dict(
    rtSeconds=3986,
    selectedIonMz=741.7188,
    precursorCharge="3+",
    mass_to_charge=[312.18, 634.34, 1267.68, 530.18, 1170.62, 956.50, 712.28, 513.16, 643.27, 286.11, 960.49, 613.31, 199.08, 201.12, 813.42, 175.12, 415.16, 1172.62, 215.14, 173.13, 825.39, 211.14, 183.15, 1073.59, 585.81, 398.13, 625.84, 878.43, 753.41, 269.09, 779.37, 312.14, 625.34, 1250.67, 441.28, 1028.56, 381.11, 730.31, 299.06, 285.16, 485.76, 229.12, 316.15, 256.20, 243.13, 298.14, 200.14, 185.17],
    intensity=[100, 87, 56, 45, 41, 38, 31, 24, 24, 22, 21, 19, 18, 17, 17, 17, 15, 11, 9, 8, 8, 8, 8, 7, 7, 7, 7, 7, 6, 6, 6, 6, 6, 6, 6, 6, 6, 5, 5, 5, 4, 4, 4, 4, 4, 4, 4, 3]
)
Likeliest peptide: [Carbamidomethyl]-NNEDISIIPPLFTVSVDHR, fair
Neutral mass: 2222.135 Da
Annotated peaks:
ion	m/z
y1	175.12
y2	312.18
y5	613.31
y7	813.42
y8	960.49
y9	1073.59
y10	1170.62
y10 2+	585.81
y11	1267.68
y11 2+	634.34
b2	286.11
b3	415.16
b4	530.18
b5	643.27
b6	730.31
y11-NH3	1250.67
y11-H2O 2+	625.34
y11-NH3 2+	625.84
b2-NH3	269.09
b3-NH3	398.13
b4-NH3	513.16
b6-H2O	712.28
b7-H2O	825.39
IS-CO internal	173.13
IP-CO internal	183.15
IS internal	201.12
IP internal	211.14
DI internal	229.12
DIS-H2O internal	298.14
DIS internal	316.15

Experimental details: The sample is from Homo sapiens. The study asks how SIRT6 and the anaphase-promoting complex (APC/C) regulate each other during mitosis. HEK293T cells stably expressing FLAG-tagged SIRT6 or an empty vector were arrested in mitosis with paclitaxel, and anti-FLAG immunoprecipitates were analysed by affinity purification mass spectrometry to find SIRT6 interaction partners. Sample conditions: strain: HEK293T; material: cells; treatment: paclitaxel (mitotic arrest); time: mitosis; medium: DMEM with 10% fetal bovine serum; extract: anti-FLAG immunoprecipitation, in-gel digest. Protease: trypsin. Run on Q Exactive HF, fragmented with HCD.